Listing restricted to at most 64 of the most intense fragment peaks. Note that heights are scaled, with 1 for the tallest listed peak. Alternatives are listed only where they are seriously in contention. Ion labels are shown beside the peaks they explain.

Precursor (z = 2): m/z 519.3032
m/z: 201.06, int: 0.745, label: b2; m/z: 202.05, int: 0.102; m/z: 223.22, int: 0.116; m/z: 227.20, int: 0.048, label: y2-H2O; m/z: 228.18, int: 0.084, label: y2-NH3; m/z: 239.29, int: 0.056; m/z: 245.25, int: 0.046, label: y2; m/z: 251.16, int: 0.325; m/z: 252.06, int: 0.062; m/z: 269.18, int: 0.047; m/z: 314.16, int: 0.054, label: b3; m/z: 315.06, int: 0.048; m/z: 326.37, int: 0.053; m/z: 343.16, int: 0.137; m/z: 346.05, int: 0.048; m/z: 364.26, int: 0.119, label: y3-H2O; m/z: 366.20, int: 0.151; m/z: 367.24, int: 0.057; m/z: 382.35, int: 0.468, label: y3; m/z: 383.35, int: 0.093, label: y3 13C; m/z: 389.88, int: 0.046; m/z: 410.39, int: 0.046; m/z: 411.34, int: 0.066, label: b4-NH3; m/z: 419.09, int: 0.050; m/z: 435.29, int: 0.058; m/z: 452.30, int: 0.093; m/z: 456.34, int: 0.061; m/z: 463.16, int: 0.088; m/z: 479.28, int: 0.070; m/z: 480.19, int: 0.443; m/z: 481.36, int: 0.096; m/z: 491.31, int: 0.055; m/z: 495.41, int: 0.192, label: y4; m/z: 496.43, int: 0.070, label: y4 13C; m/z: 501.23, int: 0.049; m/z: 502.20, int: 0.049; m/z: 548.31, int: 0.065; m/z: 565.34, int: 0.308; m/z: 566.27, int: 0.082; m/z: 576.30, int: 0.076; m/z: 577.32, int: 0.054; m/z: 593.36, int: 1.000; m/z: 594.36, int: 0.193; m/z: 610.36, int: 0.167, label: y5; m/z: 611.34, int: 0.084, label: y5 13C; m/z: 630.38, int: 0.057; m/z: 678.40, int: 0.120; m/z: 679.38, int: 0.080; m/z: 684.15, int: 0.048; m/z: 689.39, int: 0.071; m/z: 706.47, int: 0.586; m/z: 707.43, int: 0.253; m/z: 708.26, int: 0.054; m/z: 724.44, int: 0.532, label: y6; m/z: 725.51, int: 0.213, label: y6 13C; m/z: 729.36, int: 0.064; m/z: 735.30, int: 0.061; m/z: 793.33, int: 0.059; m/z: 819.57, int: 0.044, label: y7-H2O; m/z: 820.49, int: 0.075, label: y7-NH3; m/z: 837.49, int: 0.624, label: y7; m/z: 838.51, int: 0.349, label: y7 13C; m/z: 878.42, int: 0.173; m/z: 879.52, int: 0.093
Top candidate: SLLNDLHIL (near certain)
Error: +0.1 ppm; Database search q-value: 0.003; Peptide ends: one end was not made by the enzyme; Order not fixed by the main ion series: S1-L2

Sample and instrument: Sampled organism(s): Arabidopsis thaliana. The sample: genotype: DCS5 overexpression (YFP tag); treatment: immunoprecipitation bait DCS5 (YFP tag). Cleaved with trypsin. Acquired on Orbitrap Fusion with HCD. MS2 resolution: low (0.5 m/z tolerance).